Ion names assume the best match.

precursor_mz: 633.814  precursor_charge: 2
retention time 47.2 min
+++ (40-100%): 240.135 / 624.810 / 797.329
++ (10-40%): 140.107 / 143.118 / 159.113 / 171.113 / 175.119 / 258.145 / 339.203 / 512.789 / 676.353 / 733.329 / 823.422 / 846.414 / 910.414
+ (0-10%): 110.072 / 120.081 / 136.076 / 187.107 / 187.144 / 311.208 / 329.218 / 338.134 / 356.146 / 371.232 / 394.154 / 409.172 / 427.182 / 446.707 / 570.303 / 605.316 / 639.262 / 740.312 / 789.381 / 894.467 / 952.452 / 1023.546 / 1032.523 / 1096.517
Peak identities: {"143.12": "a2", "159.11": "SV-CO internal", "171.11": "b2", "175.12": "y1", "187.11": "SV internal", "240.14": "b3-H2O", "258.15": "b3", "339.20": "b4-H2O", "371.23": "ASVL internal", "446.71": "y8-H2O²⁺", "624.81": "precursor-H2O²⁺", "639.26": "y5", "733.33": "y7-CH4SO", "740.31": "y6", "797.33": "y7", "846.41": "y8-CH4SO", "910.41": "y8", "1032.52": "y10-CH4SO", "1096.52": "y10"}
Peptide call: VASVLGTM[Oxidation]EMGR
Confidence: about even
Other contenders: VASVLGTMEM[Oxidation]GR (about even)
These differ only in where the modification sits.
From protein: Aflatoxin B1 aldehyde reductase member 2 (AKR7A2, O43488) | Location: 38-49

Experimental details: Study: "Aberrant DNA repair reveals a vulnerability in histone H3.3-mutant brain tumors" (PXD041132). The sample material stems from Homo sapiens. Recorded for this sample: strain: U2OS; material: cells (histone gel bands from total extract). Enzymatic digestion was performed using trypsin. Spectra were recorded on Q Exactive HF using HCD fragmentation.